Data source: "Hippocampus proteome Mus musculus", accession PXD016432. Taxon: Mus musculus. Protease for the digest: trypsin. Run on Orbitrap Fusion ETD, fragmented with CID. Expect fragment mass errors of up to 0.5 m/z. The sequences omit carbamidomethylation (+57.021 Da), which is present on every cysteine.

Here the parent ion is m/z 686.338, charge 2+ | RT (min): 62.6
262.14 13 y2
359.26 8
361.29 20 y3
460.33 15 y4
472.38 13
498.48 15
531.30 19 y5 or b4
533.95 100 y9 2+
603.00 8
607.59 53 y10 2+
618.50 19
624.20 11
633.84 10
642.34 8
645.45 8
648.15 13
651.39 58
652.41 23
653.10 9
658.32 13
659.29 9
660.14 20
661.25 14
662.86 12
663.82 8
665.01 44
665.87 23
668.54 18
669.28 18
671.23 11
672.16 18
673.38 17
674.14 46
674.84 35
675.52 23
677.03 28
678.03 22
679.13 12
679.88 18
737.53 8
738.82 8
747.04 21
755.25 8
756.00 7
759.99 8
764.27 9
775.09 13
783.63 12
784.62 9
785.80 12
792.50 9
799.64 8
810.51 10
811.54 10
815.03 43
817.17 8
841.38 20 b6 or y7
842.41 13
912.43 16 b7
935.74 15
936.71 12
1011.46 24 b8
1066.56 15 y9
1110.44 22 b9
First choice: (carb)-DFPQYFAVVSR (moderate)